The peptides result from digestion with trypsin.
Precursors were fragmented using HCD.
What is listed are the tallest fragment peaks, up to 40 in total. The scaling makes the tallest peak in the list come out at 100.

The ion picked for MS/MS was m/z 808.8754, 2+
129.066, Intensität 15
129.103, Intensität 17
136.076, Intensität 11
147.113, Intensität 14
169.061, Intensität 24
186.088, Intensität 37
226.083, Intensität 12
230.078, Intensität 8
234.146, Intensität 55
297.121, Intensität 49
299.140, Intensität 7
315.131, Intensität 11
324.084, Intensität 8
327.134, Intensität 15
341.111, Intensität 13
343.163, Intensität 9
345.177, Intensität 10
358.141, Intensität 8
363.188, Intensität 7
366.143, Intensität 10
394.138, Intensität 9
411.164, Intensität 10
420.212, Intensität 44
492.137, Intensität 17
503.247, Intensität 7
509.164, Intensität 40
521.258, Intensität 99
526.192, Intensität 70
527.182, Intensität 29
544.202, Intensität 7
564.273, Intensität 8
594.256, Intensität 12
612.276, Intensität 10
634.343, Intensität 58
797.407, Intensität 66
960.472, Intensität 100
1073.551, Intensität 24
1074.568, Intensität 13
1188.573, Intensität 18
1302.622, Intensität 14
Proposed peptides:
- EGQNDIYYITGESK: almost certain
Modifications: none
Formula: C70H105N17O27
Explained intensity: 80%
Cleavages seen: 11 of 13
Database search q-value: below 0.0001
Measured neutral mass: 1615.736 Da
Residues the ladder does not order: E1-Q3
Fragment ions: 960.472 [y8] | 521.258 [y5] | 526.192 [b5-H2O] | 797.407 [y7] | 634.343 [y6] | 234.146 [y2] | 297.121 [b3-H2O] | 420.212 [y4] | 186.088 [int. GQ] | 169.061 [b2-H2O] | 1073.551 [y9] | 1188.573 [y10] | 129.103 [y1-H2O] | 327.134 [int. YY] | 147.113 [y1] | 1302.622 [y11] | 315.131 [b3] | 136.076 [immonium Y] | 411.164 [b4-H2O] | 345.177 [y3-H2O] | 343.163 [int. NDI] | 230.078 [int. ND] | 299.140 [int. YY-CO] | 363.188 [y3] | 544.202 [b5] | 503.247 [y5-H2O]